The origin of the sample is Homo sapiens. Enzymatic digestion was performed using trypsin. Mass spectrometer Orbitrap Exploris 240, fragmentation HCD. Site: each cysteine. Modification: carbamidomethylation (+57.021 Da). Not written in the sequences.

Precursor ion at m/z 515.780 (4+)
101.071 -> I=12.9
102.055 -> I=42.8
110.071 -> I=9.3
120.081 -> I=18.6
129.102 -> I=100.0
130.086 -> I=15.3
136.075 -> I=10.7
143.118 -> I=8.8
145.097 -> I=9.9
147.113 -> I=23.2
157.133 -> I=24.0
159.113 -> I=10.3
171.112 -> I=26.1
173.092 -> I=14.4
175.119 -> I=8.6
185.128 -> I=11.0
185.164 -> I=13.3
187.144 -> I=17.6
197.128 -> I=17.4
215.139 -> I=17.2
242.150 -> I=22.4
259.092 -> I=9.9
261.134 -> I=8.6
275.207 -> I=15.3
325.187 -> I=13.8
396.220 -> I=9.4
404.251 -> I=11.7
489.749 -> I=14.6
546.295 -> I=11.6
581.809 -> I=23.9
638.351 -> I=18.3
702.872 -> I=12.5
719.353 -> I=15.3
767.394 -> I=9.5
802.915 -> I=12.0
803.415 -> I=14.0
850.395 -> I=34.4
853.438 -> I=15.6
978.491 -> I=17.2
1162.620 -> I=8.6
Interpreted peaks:
| m/z | ion |
|---|---|
| 147.113 | y1 +K |
| 275.207 | y2 +K |
| 404.251 | y3 +E |
| 719.353 | y6 +EAD |
| 850.395 | y7 +M |
| 978.491 | y8 +K |
| 489.749 | y8^2 |
| 546.295 | y9^2 +L |
| 1162.620 | y10 +A |
| 581.809 | y10^2 |
| 638.351 | y11^2 +I |
| 702.872 | y12^2 +E |
| 767.394 | y13^2 +E |
| 802.915 | y14^2 +A |
| 853.438 | y15^2 +T |
| 171.112 | b2 +LG |
| 242.150 | b3 +A |
| 129.102 | y1-H2O |
| 130.086 | y1-NH3 |
| 143.118 | a2 |
| 145.097 | TA-CO internal |
| 157.133 | AL-CO internal |
| 173.092 | TA internal |
| 185.128 | AL internal |
| 187.144 | LT-CO internal |
| 197.128 | LT-H2O internal |
| 215.139 | LT internal |
| 259.092 | EE internal |
| 102.055 | E immonium |
| 803.415 | y14^2 isotope |
Best hit: LGALTAEEIALKMEADEKK
Probability correct: 99%
Calculated monoisotopic mass: 2059.0871 Da | Explained intensity: 84% | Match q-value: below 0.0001 | Protein's organism: Homo sapiens | Observed mass: 2059.091 Da | Stretches of unproven order: L1-G2, E14-D16